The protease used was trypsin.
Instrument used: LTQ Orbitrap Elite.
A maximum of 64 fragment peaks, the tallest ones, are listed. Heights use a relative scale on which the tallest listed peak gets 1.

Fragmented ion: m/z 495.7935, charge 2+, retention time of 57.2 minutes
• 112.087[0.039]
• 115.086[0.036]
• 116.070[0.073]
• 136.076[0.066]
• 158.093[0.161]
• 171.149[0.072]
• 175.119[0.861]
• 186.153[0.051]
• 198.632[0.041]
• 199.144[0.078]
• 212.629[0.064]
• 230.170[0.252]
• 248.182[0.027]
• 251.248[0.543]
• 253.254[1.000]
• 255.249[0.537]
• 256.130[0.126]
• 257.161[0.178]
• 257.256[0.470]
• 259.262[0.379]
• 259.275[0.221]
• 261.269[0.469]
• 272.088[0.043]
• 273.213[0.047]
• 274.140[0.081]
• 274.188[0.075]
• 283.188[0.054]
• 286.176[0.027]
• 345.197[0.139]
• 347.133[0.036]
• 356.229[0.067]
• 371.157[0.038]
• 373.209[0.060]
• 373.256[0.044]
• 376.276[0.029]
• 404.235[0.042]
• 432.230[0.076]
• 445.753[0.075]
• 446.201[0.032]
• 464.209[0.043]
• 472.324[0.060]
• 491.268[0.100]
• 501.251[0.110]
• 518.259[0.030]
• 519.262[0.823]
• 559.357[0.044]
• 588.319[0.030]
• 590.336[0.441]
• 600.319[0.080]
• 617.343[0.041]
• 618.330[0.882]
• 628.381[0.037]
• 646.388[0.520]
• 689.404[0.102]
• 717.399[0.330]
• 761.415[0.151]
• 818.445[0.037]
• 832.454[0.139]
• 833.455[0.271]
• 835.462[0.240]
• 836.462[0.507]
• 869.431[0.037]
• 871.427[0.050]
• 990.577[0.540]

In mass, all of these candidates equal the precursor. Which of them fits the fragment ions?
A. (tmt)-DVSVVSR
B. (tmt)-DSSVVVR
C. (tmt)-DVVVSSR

B, (tmt)-DSSVVVR. The counts of b and y ions that match are 3 for A, 11 for B and 3 for C.

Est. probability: 0.99
Marked peaks: y1 = 175.119, y2 = 274.188, y3 = 373.256, y4 = 472.324, y5 = 559.357, y6 = 646.388, b1 = 345.197, b2 = 432.230, b3 = 519.262, b4 = 618.330, b5 = 717.399, y1-NH3 = 158.093, y2-NH3 = 257.161, y3-NH3 = 356.229, y6-H2O = 628.381, b3-H2O = 501.251, b4-H2O = 600.319, a2 = 404.235, a3 = 491.268, a4 = 590.336, a5 = 689.404, p = 990.577, internal SSV-H2O = 256.130, internal SSV = 274.140, internal SVV = 286.176, internal SSVV = 373.209, imm. R-NH3 = 112.087, whole tag = 230.170